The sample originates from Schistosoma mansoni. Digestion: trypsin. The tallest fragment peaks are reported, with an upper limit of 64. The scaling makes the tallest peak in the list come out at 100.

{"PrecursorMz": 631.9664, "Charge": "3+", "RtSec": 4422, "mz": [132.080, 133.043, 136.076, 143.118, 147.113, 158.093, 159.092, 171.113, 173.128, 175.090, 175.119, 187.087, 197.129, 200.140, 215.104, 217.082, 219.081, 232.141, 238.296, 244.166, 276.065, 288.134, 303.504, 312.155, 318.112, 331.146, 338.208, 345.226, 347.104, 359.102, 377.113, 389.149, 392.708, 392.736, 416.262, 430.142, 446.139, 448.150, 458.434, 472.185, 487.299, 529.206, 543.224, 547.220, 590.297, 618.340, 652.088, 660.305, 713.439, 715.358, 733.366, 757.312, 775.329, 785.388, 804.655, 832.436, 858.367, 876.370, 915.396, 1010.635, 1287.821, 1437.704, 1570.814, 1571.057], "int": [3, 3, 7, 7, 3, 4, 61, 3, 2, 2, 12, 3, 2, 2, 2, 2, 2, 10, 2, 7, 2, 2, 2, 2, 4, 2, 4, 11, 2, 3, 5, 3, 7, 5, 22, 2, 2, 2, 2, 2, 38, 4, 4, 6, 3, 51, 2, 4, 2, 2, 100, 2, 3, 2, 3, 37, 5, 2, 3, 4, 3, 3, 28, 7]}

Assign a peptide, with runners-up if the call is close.
#1 VAC[Carbamidomethyl]DTIDTWVDMAALGR (confidence 99%)

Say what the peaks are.
133.043 C(cam) immonium; 143.118 a2; 158.093 y1-NH3; 159.092 W immonium; 171.113 b2; 175.119 y1; 215.104 VD internal; 217.082 DT internal; 232.141 y2; 276.065 C[Carbamidomethyl]D internal; 288.134 TW internal; 318.112 DMA internal; 331.146 b3; 345.226 y3; 347.104 AC[Carbamidomethyl]D internal; 359.102 C[Carbamidomethyl]DT-H2O internal; 377.113 C[Carbamidomethyl]DT internal; 389.149 DMAA internal; 416.262 y4; 448.150 AC[Carbamidomethyl]DT internal; 487.299 y5; 529.206 b5-H2O; 547.220 b5; 618.340 y6; 660.305 b6; 715.358 y7-H2O; 733.366 y7; 775.329 b7; 832.436 y8; 858.367 b8-H2O; 876.370 b8

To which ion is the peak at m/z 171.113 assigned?
The m/z 171.113 peak is b2, meaning the first 2 residues (VA), charge 1+.